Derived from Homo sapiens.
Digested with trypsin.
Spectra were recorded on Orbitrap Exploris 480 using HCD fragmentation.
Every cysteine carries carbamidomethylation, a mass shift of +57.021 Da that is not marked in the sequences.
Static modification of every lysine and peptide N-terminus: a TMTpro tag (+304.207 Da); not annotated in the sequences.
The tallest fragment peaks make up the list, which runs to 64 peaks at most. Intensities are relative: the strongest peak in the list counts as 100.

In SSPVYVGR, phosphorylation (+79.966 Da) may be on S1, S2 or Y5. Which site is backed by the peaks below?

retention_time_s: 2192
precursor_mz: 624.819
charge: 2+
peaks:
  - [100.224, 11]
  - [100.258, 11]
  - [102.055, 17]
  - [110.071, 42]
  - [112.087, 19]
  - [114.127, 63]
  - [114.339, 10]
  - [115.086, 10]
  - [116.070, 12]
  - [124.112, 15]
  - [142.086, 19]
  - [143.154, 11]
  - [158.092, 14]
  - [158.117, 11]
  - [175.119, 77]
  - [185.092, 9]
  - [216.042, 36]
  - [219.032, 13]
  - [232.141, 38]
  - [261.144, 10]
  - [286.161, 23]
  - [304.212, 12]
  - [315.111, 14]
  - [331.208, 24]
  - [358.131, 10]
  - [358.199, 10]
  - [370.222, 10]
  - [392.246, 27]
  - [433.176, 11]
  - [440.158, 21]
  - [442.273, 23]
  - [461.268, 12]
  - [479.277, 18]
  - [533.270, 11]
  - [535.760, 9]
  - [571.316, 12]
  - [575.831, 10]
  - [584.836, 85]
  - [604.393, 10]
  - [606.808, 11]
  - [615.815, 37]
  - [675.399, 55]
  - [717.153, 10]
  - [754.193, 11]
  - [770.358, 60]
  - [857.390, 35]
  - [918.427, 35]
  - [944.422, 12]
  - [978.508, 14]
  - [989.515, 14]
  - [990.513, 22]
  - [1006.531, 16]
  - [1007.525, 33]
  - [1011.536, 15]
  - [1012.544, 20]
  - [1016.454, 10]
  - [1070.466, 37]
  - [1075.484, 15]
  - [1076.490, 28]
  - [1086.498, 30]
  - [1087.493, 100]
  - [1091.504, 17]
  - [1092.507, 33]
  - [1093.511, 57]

Supporting ion data: b2 at 479.277, b4 at 675.399 and y6 at 770.358. Fit: Y5, not S2. Ion evidence (b4 at 675.399, y6 at 770.358 and y7 at 857.390) fits Y5, not S1. Localized to Y5: SSPVY(ph)VGR.

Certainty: firm, 99%
Matched peaks:
m/z 175.12: y1
m/z 232.14: y2
m/z 331.21: y3
m/z 770.36: y6
m/z 857.39: y7
m/z 392.25: b1
m/z 479.28: b2
m/z 675.40: b4
m/z 918.43: b5
m/z 158.09: y1-NH3
m/z 461.27: b2-H2O
m/z 575.83: parent-H3PO4^2
m/z 615.82: parent-H2O^2
m/z 440.16: int(PVY(ph))
m/z 112.09: Imm-R-NH3
m/z 216.04: Imm-Y(ph)